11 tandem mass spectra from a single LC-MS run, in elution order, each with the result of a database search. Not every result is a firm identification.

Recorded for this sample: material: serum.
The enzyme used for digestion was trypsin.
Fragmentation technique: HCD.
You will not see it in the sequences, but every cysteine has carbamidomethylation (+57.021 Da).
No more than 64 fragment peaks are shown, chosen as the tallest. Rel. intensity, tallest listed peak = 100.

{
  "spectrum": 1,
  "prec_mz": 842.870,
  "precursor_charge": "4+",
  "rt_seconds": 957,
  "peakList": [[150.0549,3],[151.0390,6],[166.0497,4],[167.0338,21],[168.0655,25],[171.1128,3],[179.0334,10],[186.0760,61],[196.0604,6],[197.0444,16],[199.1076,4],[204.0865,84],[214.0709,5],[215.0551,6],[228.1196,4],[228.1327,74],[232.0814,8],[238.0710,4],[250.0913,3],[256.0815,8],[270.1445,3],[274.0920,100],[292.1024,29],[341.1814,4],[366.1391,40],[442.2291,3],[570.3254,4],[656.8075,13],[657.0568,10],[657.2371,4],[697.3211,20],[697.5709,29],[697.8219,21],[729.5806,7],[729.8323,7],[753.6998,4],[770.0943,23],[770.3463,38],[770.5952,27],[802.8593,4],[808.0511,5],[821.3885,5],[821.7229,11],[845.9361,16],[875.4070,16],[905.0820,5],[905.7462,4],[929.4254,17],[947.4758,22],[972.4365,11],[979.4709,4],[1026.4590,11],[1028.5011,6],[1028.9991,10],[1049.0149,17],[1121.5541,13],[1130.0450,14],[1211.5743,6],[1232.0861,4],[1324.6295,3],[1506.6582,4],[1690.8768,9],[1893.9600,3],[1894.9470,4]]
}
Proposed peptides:
1. TPAATKPEMTTTAKDK with O-linked sugar of composition HexNAc3Hex3NeuAc2 (+1677.587 Da); the site is not settled (good)
Labelled peaks:
168.0655,HexNAc-2H2O
171.1128,a2
186.0760,HexNAc-H2O
199.1076,b2
204.0865,HexNAc
270.1445,b3
274.0920,NeuAc-H2O
292.1024,NeuAc
341.1814,b4
366.1391,HexHexNAc
442.2291,b5
570.3254,b6
657.2371,HexHexNAcNeuAc
845.9361,Y0^2+
947.4758,Y1^2+
1028.5011,b10
1121.5541,y10
1690.8768,Y0
1893.9600,Y1

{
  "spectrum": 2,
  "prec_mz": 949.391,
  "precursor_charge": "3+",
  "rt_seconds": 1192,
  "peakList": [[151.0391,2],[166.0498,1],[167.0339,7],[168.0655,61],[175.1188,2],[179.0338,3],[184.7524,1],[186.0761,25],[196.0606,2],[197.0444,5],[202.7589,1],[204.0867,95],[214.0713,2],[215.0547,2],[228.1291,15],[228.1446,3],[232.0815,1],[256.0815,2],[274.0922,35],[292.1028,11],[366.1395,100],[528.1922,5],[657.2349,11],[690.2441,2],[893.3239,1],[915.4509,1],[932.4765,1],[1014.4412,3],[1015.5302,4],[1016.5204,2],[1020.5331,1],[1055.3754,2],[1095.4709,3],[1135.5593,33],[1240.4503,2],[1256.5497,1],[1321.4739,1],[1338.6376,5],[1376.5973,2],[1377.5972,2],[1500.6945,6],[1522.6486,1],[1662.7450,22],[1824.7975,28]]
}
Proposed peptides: none found

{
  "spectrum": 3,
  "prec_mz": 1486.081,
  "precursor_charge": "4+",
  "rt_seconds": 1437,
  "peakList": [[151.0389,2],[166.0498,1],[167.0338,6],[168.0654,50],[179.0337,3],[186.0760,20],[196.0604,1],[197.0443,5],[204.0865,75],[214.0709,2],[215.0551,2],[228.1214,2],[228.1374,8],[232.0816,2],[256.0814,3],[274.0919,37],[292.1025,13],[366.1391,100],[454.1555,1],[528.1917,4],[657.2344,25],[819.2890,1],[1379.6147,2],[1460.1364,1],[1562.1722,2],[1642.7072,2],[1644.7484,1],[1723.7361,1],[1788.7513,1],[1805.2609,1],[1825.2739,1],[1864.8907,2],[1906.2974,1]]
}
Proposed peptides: none found

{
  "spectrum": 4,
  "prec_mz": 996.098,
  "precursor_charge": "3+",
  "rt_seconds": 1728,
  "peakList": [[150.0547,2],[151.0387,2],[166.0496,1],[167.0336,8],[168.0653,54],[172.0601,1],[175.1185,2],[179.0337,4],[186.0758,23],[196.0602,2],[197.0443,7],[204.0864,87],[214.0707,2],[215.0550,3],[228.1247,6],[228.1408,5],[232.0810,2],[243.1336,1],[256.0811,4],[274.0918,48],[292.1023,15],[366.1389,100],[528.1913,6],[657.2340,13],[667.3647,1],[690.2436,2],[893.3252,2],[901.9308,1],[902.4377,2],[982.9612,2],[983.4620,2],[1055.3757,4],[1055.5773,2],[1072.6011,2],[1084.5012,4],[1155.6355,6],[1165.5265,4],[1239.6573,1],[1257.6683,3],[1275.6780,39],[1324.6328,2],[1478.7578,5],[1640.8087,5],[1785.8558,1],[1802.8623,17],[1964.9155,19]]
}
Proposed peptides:
1. ELLETVVN[Glycan:HexNAc4Hex5NeuAc1]R (good)
Labelled peaks:
168.0653,HexNAc-2H2O
175.1185,y1
186.0758,HexNAc-H2O
204.0864,HexNAc
243.1336,b2
274.0918,NeuAc-H2O
292.1023,NeuAc
366.1389,HexHexNAc
528.1913,Hex2HexNAc
657.2340,HexHexNAcNeuAc
667.3647,b6-H2O
901.9308,Y4^2+
902.4377,Y4^2+ iso1
982.9612,Y5^2+
983.4620,Y5^2+ iso1
1072.6011,Y0
1275.6780,Y1
1478.7578,Y2
1640.8087,Y3
1802.8623,Y4
1964.9155,Y5

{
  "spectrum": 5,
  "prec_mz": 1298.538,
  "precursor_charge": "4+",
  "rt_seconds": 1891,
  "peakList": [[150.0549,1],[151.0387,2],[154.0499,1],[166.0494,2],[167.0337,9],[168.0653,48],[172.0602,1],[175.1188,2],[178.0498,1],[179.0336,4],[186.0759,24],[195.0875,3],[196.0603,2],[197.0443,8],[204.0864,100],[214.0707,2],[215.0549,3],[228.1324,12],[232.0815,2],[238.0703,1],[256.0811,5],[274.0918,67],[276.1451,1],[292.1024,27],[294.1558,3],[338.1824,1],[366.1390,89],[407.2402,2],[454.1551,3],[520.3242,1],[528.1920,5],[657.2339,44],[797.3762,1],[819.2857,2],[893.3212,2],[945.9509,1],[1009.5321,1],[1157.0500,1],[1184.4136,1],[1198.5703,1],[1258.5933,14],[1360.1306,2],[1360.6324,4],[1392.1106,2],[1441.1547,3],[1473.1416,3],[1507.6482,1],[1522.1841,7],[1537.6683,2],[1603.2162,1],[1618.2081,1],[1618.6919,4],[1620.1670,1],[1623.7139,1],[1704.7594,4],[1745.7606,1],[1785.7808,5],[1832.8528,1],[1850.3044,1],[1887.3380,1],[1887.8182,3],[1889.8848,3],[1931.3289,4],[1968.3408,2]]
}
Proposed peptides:
1. HGVIISSTVDTYENGSSVEYR carrying about 2878 Da of N-glycan of unsettled composition (good)
Labelled peaks:
168.0653,HexNAc-2H2O
175.1188,y1
186.0759,HexNAc-H2O
195.0875,b2
204.0864,HexNAc
274.0918,NeuAc-H2O
276.1451,b3-H2O
292.1024,NeuAc
294.1558,b3
338.1824,y2
366.1390,HexHexNAc
407.2402,b4
520.3242,b5
528.1920,Hex2HexNAc
657.2339,HexHexNAcNeuAc
797.3762,y7
1009.5321,b10
1157.0500,Y0^2+
1258.5933,Y1^2+
1360.1306,Y2^2+
1360.6324,Y2^2+ iso1
1441.1547,Y3^2+
1522.1841,Y4^2+
1603.2162,Y5^2+

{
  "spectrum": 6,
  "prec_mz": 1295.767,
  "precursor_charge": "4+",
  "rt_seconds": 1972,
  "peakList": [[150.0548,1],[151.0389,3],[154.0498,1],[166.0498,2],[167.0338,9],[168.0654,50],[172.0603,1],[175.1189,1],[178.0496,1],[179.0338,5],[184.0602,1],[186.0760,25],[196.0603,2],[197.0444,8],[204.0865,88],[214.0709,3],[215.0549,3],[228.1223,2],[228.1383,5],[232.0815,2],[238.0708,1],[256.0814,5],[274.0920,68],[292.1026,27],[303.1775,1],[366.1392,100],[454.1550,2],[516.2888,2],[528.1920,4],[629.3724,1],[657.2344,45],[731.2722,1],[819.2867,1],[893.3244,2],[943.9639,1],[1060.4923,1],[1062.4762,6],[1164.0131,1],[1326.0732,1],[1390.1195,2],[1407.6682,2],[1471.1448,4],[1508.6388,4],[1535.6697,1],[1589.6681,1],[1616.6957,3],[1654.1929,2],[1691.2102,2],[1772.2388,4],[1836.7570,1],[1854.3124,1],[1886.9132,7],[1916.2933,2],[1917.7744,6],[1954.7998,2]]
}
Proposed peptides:
1. QNQCFYNSSYLNVQR, glycosylated (about 3259 Da of glycan, composition uncertain) (good)
Labelled peaks:
168.0654,HexNAc-2H2O
175.1189,y1
186.0760,HexNAc-H2O
204.0865,HexNAc
274.0920,NeuAc-H2O
292.1026,NeuAc
303.1775,y2
366.1392,HexHexNAc
516.2888,y4
528.1920,Hex2HexNAc
629.3724,y5
657.2344,HexHexNAcNeuAc
1062.4762,Y1^2+
1164.0131,Y2^2+
1326.0732,Y4^2+

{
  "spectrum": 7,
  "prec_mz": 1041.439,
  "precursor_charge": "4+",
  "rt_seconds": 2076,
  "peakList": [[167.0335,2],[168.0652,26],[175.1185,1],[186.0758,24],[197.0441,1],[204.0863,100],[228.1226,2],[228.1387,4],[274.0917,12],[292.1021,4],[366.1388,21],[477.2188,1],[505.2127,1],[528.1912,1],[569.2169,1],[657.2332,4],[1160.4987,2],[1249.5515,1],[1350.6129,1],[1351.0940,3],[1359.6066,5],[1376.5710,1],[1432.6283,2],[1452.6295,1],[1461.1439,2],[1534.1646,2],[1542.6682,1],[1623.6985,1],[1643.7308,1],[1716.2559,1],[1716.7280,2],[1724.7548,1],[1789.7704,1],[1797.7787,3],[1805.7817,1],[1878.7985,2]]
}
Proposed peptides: unknown

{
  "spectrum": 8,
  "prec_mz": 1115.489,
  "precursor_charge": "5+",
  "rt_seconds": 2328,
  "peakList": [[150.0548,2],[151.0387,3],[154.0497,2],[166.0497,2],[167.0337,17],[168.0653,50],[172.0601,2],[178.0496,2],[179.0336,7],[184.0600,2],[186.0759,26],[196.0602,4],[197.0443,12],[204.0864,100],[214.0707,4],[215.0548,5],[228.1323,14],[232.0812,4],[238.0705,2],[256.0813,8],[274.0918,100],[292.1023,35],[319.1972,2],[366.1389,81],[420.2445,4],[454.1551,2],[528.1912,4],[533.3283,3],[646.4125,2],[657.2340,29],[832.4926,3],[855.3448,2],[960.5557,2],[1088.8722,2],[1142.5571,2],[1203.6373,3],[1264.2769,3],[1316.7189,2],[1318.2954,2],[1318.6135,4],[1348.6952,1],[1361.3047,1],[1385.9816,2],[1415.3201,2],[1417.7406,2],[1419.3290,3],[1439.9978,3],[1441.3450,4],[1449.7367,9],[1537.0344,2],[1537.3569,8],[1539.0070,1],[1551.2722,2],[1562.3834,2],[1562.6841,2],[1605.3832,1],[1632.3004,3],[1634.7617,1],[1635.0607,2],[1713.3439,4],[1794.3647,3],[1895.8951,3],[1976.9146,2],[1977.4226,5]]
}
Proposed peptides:
1. M[Oxidation]VSHHNLTTGATLINEQWLLTTAK plus an N-glycan near 2878 Da; its composition is open (good)
Labelled peaks:
168.0653,HexNAc-2H2O
186.0759,HexNAc-H2O
204.0864,HexNAc
228.1323,internal NL
274.0918,NeuAc-H2O
292.1023,NeuAc
319.1972,y3
366.1389,HexHexNAc
420.2445,y4
528.1912,Hex2HexNAc
533.3283,y5
646.4125,y6
657.2340,HexHexNAcNeuAc
832.4926,y7
960.5557,y8
1142.5571,Y4^3+
1203.6373,y10
1316.7189,y11
1449.7367,Y1^2+
1551.2722,Y2^2+
1632.3004,Y3^2+
1794.3647,Y5^2+

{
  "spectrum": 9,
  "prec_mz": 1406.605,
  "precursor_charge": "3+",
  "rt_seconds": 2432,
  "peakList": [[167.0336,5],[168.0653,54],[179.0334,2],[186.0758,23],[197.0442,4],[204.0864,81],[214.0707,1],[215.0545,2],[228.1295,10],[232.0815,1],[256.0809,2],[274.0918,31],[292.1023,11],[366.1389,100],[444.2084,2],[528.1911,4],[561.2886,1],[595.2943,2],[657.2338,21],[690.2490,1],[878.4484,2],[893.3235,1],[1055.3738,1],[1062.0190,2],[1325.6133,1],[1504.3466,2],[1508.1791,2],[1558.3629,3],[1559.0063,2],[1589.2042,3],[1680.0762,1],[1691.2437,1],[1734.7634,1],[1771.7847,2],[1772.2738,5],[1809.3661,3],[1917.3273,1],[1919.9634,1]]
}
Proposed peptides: no reliable match

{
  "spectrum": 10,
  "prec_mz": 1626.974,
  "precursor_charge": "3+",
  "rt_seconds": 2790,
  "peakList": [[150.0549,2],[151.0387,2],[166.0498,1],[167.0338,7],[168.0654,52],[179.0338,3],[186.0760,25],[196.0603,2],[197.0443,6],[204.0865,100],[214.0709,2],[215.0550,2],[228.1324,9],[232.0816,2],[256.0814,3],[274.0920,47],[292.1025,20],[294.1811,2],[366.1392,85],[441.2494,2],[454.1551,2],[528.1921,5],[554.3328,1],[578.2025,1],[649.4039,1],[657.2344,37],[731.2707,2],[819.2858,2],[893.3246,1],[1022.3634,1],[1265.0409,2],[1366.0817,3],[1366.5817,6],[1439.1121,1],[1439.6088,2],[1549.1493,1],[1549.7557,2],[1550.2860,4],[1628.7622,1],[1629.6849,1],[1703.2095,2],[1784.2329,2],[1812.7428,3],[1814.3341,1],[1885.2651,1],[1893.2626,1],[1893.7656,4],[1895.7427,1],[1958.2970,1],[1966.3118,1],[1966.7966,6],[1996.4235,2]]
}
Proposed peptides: no reliable match

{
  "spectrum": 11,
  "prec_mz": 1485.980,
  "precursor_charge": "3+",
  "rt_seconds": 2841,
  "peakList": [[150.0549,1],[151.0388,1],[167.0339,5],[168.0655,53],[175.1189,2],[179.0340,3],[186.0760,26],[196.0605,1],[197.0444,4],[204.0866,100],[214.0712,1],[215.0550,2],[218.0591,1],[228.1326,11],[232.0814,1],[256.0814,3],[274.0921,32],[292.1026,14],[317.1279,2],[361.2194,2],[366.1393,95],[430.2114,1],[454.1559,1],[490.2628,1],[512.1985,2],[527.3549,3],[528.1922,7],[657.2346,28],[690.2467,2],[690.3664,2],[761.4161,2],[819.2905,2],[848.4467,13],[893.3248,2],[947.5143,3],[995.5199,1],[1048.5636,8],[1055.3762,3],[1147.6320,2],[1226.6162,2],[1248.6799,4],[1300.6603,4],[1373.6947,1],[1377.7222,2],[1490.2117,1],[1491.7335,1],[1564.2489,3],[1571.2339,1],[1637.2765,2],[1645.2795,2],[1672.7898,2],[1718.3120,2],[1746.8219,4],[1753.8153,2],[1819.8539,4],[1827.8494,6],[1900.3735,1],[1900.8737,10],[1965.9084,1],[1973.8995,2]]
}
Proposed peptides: no reliable match